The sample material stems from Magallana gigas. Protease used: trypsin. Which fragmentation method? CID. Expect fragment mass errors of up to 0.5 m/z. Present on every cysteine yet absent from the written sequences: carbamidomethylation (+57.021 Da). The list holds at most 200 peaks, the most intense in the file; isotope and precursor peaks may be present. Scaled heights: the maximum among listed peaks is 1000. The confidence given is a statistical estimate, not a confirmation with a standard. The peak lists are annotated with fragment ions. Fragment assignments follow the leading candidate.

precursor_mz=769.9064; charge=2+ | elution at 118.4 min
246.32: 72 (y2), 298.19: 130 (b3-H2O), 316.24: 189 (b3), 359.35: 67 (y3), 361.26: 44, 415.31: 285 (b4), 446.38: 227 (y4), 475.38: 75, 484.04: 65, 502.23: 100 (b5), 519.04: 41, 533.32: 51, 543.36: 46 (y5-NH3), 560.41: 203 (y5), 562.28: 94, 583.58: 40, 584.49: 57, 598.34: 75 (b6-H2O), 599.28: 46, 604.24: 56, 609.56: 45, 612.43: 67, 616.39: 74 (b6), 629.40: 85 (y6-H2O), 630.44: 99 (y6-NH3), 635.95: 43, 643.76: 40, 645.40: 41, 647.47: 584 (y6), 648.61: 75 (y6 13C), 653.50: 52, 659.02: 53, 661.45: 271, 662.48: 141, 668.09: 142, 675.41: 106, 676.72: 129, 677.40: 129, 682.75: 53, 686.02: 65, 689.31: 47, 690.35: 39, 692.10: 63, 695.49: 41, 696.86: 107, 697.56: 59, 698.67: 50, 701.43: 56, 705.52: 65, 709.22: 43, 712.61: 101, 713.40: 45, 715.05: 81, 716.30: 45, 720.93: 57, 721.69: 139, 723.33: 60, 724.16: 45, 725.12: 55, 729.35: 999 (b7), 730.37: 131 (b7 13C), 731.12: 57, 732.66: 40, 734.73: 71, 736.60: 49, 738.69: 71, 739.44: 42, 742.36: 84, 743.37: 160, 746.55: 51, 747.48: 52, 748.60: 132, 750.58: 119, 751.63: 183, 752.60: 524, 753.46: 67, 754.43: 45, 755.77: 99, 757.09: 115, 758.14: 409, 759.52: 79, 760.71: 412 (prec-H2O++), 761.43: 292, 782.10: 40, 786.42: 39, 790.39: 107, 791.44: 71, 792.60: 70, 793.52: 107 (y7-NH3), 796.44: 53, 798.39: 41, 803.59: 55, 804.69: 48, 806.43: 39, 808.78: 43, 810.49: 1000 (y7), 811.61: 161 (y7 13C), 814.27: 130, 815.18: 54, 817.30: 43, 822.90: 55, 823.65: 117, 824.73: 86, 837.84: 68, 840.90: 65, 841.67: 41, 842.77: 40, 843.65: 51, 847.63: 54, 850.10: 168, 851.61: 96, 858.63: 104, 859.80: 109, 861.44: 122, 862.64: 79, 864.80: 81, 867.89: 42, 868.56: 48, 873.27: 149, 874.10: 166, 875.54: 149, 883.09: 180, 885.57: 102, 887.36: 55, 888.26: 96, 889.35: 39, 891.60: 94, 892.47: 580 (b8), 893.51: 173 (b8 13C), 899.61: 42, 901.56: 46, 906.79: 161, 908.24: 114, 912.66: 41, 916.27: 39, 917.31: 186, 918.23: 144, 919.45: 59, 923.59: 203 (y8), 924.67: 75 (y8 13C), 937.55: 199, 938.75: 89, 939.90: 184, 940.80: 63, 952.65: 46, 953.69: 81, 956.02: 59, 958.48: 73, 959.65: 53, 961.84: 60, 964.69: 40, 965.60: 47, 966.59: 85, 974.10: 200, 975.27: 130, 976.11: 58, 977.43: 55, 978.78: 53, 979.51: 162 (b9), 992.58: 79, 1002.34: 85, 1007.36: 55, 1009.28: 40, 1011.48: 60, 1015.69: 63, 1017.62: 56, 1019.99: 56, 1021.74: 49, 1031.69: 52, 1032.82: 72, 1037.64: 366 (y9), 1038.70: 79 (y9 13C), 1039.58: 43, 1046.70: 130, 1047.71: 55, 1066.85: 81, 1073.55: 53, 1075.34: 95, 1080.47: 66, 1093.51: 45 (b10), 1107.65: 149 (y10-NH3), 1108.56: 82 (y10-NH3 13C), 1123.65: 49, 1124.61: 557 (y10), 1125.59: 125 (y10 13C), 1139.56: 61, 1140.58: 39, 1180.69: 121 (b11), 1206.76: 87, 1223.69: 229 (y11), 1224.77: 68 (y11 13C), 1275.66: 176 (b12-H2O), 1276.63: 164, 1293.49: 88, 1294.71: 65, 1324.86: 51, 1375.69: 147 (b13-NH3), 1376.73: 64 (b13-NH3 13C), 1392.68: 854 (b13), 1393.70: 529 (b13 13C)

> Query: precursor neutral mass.
With 1.00728 as the proton mass, (m/z − 1.00728) × 2 = 1537.798 Da.

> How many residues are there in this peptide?
Residue count: 14.

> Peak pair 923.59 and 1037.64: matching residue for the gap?
Here the gap is 114.05, a match for asparagine (N) with its residue mass of 114.04.

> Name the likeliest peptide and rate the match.
(+42.01)-SSVVSNLYSNSIVK - 99%

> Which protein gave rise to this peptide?
Mitochondrial import receptor subunit TOM20 homolog (CGI_10024362, K1PSL3), residues 2 to 15 (other genes whose proteins hold it: 1).

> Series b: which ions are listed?
b3, b4, b5, b6, b7, b8, b9, b10, b11 and b13.